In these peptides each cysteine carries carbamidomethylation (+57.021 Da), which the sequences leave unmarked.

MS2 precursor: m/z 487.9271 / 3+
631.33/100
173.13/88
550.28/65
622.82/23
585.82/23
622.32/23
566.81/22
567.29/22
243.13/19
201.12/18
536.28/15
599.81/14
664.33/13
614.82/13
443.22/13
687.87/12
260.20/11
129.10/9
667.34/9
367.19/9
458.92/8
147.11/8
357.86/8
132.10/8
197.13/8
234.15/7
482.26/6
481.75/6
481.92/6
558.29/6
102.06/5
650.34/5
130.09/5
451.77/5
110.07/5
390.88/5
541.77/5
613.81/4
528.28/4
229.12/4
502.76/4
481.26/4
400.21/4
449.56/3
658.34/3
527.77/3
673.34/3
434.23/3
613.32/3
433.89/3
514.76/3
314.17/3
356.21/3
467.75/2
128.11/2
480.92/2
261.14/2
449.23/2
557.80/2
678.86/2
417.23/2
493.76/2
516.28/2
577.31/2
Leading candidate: SLETENRRLESK (prob. 99%)
Modified residues: none; Elemental formula: C59H104N20O23; Monoisotopic mass: 1460.7583 Da; Error: +0.8 ppm; Matched intensity: 55%; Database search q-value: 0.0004; Species: Mus musculus; Order not fixed by the main ion series: N6-R8, L9-E10
Peak labels: 102.06 (imm(E)); 129.10 (y1-H2O+); 130.09 (y1-NH3+); 147.11 (y1+); 173.13 (a2+); 201.12 (b2+); 234.15 (y2+); 243.13 (internal LE); 451.77 (y7++); 458.92 (y11+++); 481.92 (parent-H2O+++); 482.26 (parent-NH3+++); 493.76 (b8++); 516.28 (y8++); 557.80 (y9-H2O++); 566.81 (y9++); 614.82 (b10++); 622.32 (y10-H2O++); 622.82 (y10-NH3++); 631.33 (y10++); 658.34 (b11++); 678.86 (y11-H2O++); 687.87 (y11++)

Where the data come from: The sample material stems from Mus musculus. Recorded for this sample: material: primary hepatocytes; genotype: liver-specific Cluh knockout. For digestion, trypsin was used. How were the spectra acquired? On Q Exactive, using HCD.